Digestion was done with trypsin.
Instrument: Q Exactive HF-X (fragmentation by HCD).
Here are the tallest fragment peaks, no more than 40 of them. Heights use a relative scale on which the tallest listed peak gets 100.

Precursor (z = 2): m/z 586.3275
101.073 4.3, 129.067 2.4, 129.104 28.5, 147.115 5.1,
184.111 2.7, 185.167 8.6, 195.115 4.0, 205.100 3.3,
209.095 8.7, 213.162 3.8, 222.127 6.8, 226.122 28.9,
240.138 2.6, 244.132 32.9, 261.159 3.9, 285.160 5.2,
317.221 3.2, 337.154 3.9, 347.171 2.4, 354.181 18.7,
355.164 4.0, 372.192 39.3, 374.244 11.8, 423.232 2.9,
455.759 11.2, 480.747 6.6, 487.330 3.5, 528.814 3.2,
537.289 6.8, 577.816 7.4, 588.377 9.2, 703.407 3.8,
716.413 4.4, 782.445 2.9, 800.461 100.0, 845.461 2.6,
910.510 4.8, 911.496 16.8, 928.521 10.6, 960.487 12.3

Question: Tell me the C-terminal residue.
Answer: K (lysine).

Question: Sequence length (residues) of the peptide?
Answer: Residues: 11.

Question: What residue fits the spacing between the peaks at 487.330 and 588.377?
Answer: A residue mass of 101.048, that of threonine (T), matches the observed gap of 101.047.

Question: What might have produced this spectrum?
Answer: DKQPDTIGGLK
Estimated confidence: almost certain

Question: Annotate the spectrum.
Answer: 800.461 -> y8, 372.192 -> b3, 244.132 -> b2, 226.122 -> b2-H2O, 129.104 -> y1-H2O, 354.181 -> b3-H2O, 911.496 -> y9-NH3, 374.244 -> y4, 455.759 -> y9-H2O++, 928.521 -> y9, 588.377 -> y6, 577.816 -> prec-NH3++, 147.115 -> y1, 910.510 -> y9-H2O, 101.073 -> imm(Q), 355.164 -> b3-NH3, 703.407 -> y7, 487.330 -> y5, 528.814 -> y10++, 317.221 -> y3, 782.445 -> y8-H2O

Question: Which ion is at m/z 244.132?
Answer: Identity of m/z 244.132: b2 - the first 2 residues (DK), charge 1+.